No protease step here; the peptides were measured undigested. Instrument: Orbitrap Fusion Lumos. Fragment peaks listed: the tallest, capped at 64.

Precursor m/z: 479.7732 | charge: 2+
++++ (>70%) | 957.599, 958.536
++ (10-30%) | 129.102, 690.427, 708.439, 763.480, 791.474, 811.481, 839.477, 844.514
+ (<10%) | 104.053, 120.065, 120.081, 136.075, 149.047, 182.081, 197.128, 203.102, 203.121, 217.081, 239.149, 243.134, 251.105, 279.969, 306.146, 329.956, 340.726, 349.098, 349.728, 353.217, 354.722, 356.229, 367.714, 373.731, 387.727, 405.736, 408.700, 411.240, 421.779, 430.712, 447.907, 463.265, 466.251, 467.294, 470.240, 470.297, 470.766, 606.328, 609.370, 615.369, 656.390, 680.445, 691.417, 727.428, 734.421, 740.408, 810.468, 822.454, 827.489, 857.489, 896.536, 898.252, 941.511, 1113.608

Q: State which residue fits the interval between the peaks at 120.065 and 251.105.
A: Here the gap is 131.040, a match for methionine (M) with its residue mass of 131.040.

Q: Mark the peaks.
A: 120.065 = y1 +T; 251.105 = y2 +M; 606.328 = y5 +QKV; 734.421 = y6 +K; 367.714 = y6^2; 353.217 = b3 +[Gln->pyro-Glu]-QLK; 609.370 = b5 +QK; 708.439 = b6 +V; 354.722 = b6^2; 839.477 = b7 +M; 463.265 = b4-H2O; 690.427 = b6-H2O; 691.417 = b6-NH3; 822.454 = b7-NH3; 411.240 = b7-H2O^2; 197.128 = a2; 680.445 = a6; 811.481 = a7; 470.766 = p-H2O^2; 958.536 = p; 356.229 = int. QKV; 104.053 = Imm-M

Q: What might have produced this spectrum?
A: [Gln->pyro-Glu]-QLKQKVMT - 99%

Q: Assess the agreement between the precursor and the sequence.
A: m/z calculated: 479.7731. Resulting error: +0.1 ppm.

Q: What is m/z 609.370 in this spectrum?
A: The identity of the m/z 609.370 peak is b5: the first 5 residues (QLKQK), charge 1+.